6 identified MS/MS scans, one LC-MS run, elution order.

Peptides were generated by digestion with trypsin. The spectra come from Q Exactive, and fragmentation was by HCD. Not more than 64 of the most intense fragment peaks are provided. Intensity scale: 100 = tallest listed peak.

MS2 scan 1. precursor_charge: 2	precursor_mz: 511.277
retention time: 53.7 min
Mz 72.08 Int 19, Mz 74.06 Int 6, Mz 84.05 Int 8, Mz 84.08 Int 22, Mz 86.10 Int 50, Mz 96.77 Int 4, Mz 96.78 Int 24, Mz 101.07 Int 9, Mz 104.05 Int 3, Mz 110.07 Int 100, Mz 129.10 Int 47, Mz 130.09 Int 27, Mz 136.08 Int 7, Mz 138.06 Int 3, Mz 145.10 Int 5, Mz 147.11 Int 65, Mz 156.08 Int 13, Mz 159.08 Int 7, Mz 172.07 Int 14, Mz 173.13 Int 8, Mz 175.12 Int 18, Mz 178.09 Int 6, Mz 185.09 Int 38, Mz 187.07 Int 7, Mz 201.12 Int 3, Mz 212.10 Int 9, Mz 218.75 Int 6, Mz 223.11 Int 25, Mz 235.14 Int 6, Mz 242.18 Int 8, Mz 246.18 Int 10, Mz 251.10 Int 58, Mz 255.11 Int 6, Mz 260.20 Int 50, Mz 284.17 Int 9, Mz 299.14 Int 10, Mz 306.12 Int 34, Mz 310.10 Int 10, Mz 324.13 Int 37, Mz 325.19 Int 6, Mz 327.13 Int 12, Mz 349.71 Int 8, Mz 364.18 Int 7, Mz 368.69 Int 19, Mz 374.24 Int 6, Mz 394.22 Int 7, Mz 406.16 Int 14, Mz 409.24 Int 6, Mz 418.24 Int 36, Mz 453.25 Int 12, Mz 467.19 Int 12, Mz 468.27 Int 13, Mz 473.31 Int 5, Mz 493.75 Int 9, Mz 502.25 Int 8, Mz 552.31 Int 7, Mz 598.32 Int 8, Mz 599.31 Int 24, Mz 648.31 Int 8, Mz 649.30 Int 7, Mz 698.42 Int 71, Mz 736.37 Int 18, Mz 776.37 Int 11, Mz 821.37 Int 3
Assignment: GEHPQVQVK - near certain
Monoisotopic mass: 1020.5352 Da
Ions assigned: 147.11 [y1]; 246.18 [y2]; 374.24 [y3]; 473.31 [y4]; 698.42 [y6]; 349.71 [y6^2]; 418.24 [y7^2]; 187.07 [b2]; 324.13 [b3]; 648.31 [b6]; 776.37 [b7]; 129.10 [y1-H2O]; 130.09 [y1-NH3]; 306.12 [b3-H2O]; 159.08 [a2]; 325.19 [PQV internal]; 453.25 [PQVQ internal]; 552.31 [PQVQV internal]; 72.08 [immonium V]; 84.05 [immonium E-H2O]; 84.08 [immonium K-NH3]; 101.07 [immonium Q]; 110.07 [immonium H]

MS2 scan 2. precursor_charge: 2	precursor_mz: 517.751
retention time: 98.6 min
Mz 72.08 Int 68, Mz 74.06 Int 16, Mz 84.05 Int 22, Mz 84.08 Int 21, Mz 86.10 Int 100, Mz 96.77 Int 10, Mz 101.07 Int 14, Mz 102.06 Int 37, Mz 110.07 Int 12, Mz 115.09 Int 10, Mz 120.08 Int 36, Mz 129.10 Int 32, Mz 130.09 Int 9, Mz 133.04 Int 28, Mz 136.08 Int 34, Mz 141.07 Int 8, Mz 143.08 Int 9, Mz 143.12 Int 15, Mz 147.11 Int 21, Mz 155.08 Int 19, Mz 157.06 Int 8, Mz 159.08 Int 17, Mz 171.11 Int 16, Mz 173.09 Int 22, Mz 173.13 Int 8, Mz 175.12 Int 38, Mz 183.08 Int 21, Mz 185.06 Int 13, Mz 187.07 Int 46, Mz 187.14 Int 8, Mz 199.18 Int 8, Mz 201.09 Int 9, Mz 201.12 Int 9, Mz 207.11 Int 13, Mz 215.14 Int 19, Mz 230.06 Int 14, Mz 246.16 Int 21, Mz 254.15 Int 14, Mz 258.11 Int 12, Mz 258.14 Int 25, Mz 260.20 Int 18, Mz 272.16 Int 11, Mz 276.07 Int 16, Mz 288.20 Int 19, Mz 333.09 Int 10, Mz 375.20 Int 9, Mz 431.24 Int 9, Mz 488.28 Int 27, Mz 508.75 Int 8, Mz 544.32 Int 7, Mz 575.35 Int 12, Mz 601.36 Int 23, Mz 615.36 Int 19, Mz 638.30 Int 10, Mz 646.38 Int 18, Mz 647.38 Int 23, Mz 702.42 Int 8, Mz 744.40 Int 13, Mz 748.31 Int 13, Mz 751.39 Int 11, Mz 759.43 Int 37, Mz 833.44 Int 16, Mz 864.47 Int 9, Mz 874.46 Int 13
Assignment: C(+57.02)DGTLLEAR - near certain
Monoisotopic mass: 1033.4862 Da
Ions assigned: 175.12 [y1]; 246.16 [y2]; 375.20 [y3]; 488.28 [y4]; 601.36 [y5]; 702.42 [y6]; 759.43 [y7]; 874.46 [y8]; 276.07 [b2]; 333.09 [b3]; 133.04 [a1]; 254.15 [GTL-H2O internal]; 272.16 [GTL internal]; 74.06 [immonium T]; 84.05 [immonium E-H2O]; 86.10 [immonium L/I]; 102.06 [immonium E]

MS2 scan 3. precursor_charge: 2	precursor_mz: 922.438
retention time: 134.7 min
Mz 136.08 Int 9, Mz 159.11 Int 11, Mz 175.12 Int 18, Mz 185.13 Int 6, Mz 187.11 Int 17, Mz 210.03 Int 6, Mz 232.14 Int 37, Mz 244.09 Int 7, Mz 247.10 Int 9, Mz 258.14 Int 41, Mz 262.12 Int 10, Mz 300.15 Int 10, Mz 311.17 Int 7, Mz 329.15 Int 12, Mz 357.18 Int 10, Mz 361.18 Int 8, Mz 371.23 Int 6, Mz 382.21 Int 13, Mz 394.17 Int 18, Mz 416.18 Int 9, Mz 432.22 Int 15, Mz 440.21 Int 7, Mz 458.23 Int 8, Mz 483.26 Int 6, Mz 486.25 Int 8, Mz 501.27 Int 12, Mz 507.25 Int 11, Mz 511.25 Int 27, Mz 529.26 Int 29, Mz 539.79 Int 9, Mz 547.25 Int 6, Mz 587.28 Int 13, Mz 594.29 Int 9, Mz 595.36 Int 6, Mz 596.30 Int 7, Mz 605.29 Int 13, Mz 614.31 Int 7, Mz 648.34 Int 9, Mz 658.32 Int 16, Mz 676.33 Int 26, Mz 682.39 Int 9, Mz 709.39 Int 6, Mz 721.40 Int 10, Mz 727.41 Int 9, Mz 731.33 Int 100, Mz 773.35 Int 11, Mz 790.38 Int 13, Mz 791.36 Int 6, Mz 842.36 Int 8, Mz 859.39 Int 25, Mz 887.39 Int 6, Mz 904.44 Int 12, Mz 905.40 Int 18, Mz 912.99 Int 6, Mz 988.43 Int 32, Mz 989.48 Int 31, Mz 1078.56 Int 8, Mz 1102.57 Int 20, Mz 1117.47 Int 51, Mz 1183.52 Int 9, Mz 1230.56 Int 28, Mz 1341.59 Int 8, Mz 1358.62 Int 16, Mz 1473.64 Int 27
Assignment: SVALDQLEEQPSDAADR - near certain
Monoisotopic mass: 1842.8595 Da
Ions assigned: 175.12 [y1]; 361.18 [y3]; 432.22 [y4]; 547.25 [y5]; 731.33 [y7]; 859.39 [y8]; 988.43 [y9]; 1117.47 [y10]; 1230.56 [y11]; 1358.62 [y12]; 1473.64 [y13]; 187.11 [b2]; 258.14 [b3]; 371.23 [b4]; 486.25 [b5]; 614.31 [b6]; 842.36 [y8-NH3]; 1341.59 [y12-NH3]; 596.30 [b6-H2O]; 709.39 [b7-H2O]; 159.11 [a2]; 185.13 [AL internal]; 244.09 [DQ internal]; 300.15 [ALD internal]; 357.18 [LDQ internal]

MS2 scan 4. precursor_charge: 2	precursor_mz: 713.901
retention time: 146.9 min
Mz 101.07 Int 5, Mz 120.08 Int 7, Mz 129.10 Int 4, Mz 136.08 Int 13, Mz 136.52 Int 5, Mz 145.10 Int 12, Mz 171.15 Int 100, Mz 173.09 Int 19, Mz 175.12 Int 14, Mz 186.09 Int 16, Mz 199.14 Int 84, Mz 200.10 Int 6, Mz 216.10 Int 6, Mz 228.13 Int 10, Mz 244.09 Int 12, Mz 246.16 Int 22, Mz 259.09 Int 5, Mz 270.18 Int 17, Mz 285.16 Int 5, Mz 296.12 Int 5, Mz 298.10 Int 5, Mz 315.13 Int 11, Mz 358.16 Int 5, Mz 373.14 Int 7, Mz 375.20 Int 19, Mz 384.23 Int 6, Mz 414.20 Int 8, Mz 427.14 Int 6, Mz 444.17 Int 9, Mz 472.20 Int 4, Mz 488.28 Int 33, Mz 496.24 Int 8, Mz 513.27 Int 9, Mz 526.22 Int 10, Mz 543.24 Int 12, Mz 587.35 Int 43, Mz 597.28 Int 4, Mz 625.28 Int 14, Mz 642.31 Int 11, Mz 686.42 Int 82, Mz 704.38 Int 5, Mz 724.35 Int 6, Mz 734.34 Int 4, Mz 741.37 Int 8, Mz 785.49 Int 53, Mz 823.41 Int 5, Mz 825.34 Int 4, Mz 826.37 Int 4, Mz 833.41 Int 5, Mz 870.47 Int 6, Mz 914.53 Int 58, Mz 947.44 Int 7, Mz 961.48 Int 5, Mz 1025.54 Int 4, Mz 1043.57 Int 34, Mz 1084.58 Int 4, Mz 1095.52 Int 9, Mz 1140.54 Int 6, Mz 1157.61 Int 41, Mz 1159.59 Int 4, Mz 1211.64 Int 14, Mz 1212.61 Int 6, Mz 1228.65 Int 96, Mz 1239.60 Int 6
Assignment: VVANEEVVVLEAR - near certain
Monoisotopic mass: 1425.7827 Da
Ions assigned: 175.12 [y1]; 246.16 [y2]; 375.20 [y3]; 488.28 [y4]; 587.35 [y5]; 686.42 [y6]; 785.49 [y7]; 914.53 [y8]; 1043.57 [y9]; 1157.61 [y10]; 1228.65 [y11]; 199.14 [b2]; 270.18 [b3]; 384.23 [b4]; 513.27 [b5]; 642.31 [b6]; 741.37 [b7]; 1211.64 [y11-NH3]; 496.24 [b5-NH3]; 625.28 [b6-NH3]; 724.35 [b7-NH3]; 823.41 [b8-NH3]; 171.15 [a2]; 186.09 [AN internal]; 216.10 [NE-CO internal]; 244.09 [NE internal]; 259.09 [EE internal]; 285.16 [VAN internal]; 315.13 [ANE internal]; 358.16 [EEV internal]; 373.14 [NEE internal]; 414.20 [VANE internal]; 444.17 [ANEE internal]; 472.20 [NEEV internal]

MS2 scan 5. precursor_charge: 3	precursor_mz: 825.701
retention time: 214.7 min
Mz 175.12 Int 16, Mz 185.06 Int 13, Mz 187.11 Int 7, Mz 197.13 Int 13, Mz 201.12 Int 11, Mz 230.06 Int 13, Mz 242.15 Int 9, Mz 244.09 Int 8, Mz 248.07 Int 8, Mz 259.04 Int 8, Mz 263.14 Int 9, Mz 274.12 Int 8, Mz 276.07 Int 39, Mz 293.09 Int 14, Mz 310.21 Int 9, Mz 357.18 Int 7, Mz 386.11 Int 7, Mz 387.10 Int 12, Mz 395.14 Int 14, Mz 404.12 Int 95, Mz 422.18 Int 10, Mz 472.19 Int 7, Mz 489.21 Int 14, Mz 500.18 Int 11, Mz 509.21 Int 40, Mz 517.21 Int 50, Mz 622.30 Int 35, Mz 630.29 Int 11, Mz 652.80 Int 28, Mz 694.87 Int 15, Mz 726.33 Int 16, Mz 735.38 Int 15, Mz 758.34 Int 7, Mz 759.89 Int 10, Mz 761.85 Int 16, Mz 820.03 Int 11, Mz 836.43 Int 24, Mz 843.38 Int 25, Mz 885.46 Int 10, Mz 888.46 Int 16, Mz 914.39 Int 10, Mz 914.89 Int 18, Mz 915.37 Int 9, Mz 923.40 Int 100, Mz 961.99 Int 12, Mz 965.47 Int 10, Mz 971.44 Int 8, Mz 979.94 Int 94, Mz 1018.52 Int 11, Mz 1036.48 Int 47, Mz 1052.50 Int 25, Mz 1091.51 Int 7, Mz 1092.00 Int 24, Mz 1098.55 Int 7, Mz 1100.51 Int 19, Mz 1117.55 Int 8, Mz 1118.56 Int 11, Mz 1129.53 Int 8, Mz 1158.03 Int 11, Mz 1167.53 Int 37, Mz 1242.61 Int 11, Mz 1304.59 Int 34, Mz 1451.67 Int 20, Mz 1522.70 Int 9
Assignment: C(+57.02)DQLIC(+57.02)YAFHDSETLLSSC(+57.02)R - near certain
Monoisotopic mass: 2474.0665 Da
Ions assigned: 175.12 [y1]; 422.18 [y3]; 509.21 [y4]; 622.30 [y5]; 735.38 [y6]; 836.43 [y7]; 965.47 [y8]; 1052.50 [y9]; 1167.53 [y10]; 1304.59 [y11]; 652.80 [y11^2]; 1451.67 [y12]; 726.33 [y12^2]; 1522.70 [y13]; 761.85 [y13^2]; 843.38 [y14^2]; 923.40 [y15^2]; 979.94 [y16^2]; 1036.48 [y17^2]; 1100.51 [y18^2]; 1158.03 [y19^2]; 276.07 [b2]; 404.12 [b3]; 517.21 [b4]; 630.29 [b5]; 914.39 [y15-H2O^2]; 914.89 [y15-NH3^2]; 1091.51 [y18-H2O^2]; 1092.00 [y18-NH3^2]; 386.11 [b3-H2O]; 387.10 [b3-NH3]; 500.18 [b4-NH3]; 248.07 [a2]; 489.21 [a4]; 820.03 [prec-NH3^3]; 201.12 [LS internal]; 242.15 [QL internal]; 244.09 [DQ internal]; 274.12 [IC(+57.02) internal]; 357.18 [DQL internal]; 395.14 [C(+57.02)YA internal]

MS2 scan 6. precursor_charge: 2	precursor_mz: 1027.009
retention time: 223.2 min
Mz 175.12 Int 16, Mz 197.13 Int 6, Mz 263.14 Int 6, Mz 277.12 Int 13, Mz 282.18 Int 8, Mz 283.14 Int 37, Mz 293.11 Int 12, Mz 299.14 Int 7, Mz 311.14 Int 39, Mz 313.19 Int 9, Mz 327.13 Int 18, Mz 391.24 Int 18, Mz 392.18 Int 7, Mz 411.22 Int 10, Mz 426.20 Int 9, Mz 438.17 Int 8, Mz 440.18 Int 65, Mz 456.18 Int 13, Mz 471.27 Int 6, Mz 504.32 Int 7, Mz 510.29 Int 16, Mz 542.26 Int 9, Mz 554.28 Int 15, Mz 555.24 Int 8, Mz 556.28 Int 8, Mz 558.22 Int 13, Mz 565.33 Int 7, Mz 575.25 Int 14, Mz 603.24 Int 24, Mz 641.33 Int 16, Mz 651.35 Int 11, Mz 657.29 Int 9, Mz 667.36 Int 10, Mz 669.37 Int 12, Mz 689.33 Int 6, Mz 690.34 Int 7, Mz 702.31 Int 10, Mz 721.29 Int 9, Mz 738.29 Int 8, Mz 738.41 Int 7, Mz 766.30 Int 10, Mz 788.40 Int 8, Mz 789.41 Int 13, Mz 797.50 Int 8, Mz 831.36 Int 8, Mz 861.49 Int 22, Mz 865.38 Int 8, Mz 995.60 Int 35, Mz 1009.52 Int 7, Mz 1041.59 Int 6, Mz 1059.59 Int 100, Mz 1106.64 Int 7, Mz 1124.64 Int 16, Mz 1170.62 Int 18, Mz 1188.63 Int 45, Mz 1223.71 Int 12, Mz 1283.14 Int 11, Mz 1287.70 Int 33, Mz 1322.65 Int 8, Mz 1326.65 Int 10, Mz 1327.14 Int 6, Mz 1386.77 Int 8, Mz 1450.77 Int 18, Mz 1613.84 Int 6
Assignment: YFEYYVEPTPIM(+15.99)LPFK - near certain
Monoisotopic mass: 2051.9954 Da
Ions assigned: 391.24 [y3]; 504.32 [y4]; 651.35 [y5]; 861.49 [y7]; 1059.59 [y9]; 1188.63 [y10]; 1287.70 [y11]; 1450.77 [y12]; 311.14 [b2]; 440.18 [b3]; 603.24 [b4]; 766.30 [b5]; 865.38 [b6]; 995.60 [y9-CH4SO]; 1041.59 [y9-H2O]; 1124.64 [y10-CH4SO]; 1170.62 [y10-H2O]; 1223.71 [y11-CH4SO]; 1386.77 [y12-CH4SO]; 283.14 [a2]; 575.25 [a4]; 263.14 [YV internal]; 277.12 [FE internal]; 293.11 [EY internal]; 299.14 [YY-CO internal]; 327.13 [YY internal]; 392.18 [YVE internal]; 426.20 [YYV internal]; 438.17 [EYY-H2O internal]; 456.18 [EYY internal]; 471.27 [PIM(+15.99)L internal]; 669.37 [PTPIM(+15.99)L internal]